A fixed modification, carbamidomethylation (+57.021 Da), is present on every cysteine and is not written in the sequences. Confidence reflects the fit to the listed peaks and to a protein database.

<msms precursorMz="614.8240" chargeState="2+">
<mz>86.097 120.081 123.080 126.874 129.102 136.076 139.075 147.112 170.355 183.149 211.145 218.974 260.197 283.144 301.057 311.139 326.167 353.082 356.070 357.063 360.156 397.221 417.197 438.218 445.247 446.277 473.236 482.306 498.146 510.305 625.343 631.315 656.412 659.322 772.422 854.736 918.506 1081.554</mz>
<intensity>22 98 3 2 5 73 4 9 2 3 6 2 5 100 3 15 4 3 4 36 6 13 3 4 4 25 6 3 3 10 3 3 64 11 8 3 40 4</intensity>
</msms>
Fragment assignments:
m/z 147.112: y(1)
m/z 260.197: y(2)
m/z 446.277: y(3)
m/z 656.412: y(5)
m/z 918.506: y(7)
m/z 311.139: b(2)
m/z 129.102: y(1)-H2O
m/z 283.144: a(2)
m/z 183.149: internal-PI-CO
m/z 211.145: internal-PI
m/z 360.156: internal-FDP
m/z 397.221: internal-PIW
m/z 473.236: internal-FDPI
m/z 510.305: internal-PIWL
m/z 86.097: immonium L/I
m/z 120.081: immonium F
m/z 136.076: immonium Y
Leading candidate: FYFDPIWLK (high, 99%)
PTMs: none
Molecular formula: C65H85N11O13
Theoretical neutral mass: 1227.6328 Da
Precursor mass error: +0.5 ppm
Protein match: TonB-dependent receptor, plug (Fjoh_1438, A5FJZ8)
Residues: 50-58
Measured neutral mass: 1227.633 Da

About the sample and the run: Taxonomy: Flavobacterium johnsoniae. Recorded for this sample: strain: CJ1827 (streptomycin-resistant derivative of ATCC 17061); material: cell lysate; medium: Casitone Yeast Extract (CYE); extract: anti-GFP co-immunoprecipitation after DSSO cross-linking. Enzymatic digestion was performed using trypsin. Instrument for these spectra: Q Exactive Plus. Processing: isotope clusters collapsed and converted to charge 1; other peaks left as measured.